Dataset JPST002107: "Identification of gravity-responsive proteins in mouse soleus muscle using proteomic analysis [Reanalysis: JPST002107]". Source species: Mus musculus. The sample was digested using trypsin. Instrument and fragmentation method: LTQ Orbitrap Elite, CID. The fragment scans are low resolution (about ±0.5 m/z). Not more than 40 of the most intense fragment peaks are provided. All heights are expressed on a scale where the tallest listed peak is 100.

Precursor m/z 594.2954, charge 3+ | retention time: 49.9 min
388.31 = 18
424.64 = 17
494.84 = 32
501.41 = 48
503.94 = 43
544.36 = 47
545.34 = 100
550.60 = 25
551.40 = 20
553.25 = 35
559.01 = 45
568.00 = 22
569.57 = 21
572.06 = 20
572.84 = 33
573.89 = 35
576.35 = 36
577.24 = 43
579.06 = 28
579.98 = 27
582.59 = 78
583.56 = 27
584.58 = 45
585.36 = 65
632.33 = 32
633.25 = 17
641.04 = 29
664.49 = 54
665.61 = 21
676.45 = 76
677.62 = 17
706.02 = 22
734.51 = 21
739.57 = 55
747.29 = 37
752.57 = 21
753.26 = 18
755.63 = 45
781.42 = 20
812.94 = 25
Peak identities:
388.31: y3
501.41: y4
664.49: y5
752.57: y11++
641.04: b9++
665.61: y5 iso1
Suggested sequence: [Carbamidomethyl]-GYDRYYNKYINVR [25%]